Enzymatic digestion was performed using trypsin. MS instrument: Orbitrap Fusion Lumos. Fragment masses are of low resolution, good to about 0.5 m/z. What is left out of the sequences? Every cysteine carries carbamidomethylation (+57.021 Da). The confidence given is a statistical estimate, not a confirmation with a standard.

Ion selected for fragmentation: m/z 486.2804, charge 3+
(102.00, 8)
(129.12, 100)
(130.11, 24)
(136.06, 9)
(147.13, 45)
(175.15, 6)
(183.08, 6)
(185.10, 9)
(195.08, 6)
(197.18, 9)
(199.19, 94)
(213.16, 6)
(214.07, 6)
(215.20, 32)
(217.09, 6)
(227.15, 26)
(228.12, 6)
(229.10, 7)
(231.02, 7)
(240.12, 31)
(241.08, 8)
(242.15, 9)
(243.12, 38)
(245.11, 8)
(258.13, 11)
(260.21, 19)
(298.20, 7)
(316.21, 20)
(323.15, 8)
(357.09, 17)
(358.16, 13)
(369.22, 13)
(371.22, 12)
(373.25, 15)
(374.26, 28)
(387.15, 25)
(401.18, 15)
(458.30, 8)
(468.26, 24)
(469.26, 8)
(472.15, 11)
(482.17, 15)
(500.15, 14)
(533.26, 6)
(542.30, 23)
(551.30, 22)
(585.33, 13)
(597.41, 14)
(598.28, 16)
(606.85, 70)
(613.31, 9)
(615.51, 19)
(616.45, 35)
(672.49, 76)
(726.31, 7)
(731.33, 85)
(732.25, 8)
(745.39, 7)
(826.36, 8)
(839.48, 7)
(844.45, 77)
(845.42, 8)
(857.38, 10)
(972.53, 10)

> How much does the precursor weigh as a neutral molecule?
The expression (m/z − 1.00728) × 3 evaluates to 1455.819 Da.

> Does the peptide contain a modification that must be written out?
No, nothing to report.

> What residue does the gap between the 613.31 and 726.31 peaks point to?
Here the gap is 113.00, a match for leucine or isoleucine (L/I) with its residue mass of 113.08.

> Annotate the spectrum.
{"129.12": "y1-H2O+", "147.13": "y1+", "199.19": "a2+", "227.15": "b2+", "242.15": "y2-H2O+", "260.21": "y2+", "374.26": "y3+", "533.26": "b9-H2O++", "542.30": "b9++ or y9-H2O++", "551.30": "y9++", "585.33": "a5+", "598.28": "y5-H2O+", "606.85": "y10-H2O++", "613.31": "b5+", "616.45": "y5+", "672.49": "y11++", "726.31": "b6+", "731.33": "y6+", "732.25": "y6+ M+1", "844.45": "y7+", "845.42": "y7+ M+1", "972.53": "y8+"}

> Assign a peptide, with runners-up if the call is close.
ILEEKIDELNLK, 99%

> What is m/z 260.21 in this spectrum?
The ion observed at m/z 260.21 is y2+. It represents the last 2 residues (LK), charge 1+.

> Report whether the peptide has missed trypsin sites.
1, namely after K5.